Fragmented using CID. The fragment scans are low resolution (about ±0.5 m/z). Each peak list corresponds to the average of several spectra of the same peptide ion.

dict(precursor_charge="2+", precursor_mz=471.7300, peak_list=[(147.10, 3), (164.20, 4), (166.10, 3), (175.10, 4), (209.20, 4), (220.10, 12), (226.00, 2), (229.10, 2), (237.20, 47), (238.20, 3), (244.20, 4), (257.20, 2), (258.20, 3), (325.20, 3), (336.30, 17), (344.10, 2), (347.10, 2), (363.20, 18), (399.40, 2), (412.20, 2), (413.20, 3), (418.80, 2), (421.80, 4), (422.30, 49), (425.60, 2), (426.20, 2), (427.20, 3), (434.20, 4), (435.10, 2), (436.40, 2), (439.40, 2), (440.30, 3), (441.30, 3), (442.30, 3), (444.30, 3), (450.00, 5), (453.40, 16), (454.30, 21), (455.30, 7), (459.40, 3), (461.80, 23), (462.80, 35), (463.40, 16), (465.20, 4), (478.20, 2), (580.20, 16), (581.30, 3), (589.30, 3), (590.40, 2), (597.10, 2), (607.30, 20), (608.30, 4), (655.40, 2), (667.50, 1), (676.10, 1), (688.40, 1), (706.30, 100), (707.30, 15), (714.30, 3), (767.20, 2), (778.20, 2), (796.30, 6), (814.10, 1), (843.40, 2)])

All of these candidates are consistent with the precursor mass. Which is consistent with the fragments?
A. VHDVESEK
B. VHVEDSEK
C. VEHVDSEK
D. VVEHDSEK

VHVEDSEK, labeled B. Matches (b and y ions) = 10 for A, 13 for B, 11 for C and 9 for D.

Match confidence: 99%
Peaks accounted for: 147.10 y1 | 209.20 a2 | 220.10 b2-NH3 | 237.20 b2 | 258.20 y2-H2O | 336.30 b3 | 363.20 y3 | 422.30 y7++ | 462.80 precursor-H2O++ | 465.20 b4 | 580.20 b5 | 581.30 b5 iso1 | 589.30 y5-H2O | 607.30 y5 | 608.30 y5 iso1 | 706.30 y6 | 707.30 y6 iso1 | 796.30 b7